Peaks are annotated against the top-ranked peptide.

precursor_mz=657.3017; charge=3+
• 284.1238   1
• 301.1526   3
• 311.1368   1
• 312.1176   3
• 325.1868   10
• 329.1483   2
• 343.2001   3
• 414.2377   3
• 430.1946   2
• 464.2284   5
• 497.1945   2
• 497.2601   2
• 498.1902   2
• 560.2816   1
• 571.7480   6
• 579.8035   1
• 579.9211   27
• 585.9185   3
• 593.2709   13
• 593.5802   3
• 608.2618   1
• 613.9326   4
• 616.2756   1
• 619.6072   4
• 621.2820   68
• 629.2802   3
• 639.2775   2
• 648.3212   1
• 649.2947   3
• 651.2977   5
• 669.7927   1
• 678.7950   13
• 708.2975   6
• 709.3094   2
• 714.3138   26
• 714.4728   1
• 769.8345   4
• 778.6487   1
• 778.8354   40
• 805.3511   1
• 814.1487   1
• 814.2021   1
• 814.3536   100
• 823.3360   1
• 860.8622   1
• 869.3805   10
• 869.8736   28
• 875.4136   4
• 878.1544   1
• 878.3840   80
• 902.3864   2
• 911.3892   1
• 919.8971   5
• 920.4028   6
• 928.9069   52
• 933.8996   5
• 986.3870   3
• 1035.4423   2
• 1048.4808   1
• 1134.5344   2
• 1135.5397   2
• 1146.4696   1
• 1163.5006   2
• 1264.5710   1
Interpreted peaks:
464.23,y(4)
593.27,y(5) +E
708.30,y(6) +D
986.39,y(8) +YD
571.75,y(9)²⁺ +R
621.28,y(10)²⁺ +V
678.80,y(11)²⁺ +D
714.31,y(12)²⁺ +A
778.84,y(13)²⁺ +E
814.35,y(14)²⁺ +A
878.38,y(15)²⁺ +Q
928.91,y(16)²⁺ +T
619.61,y(16)³⁺
343.20,b(3) +ITQ
414.24,b(4) +A
669.79,y(11)-H2O²⁺
769.83,y(13)-H2O²⁺
805.35,y(14)-H2O²⁺
869.38,y(15)-H2O²⁺
869.87,y(15)-NH3²⁺
919.90,y(16)-H2O²⁺
325.19,b(3)-H2O
651.30,parent-H2O³⁺
301.15,internal TQA
311.14,internal QAE-H2O
329.15,internal QAE
430.19,internal TQAE
920.40,y(16)-H2O²⁺ 13C
Interpretation: ITQAEADVRYDDESMAR (confidence 0.99)
Cleavages seen: 12 of 16
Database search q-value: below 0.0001

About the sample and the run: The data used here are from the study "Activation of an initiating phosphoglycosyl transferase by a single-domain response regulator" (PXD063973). Source organism: Myxococcus xanthus DK 1622. The proteins had been digested by trypsin. Setup: Orbitrap Exploris 480, HCD.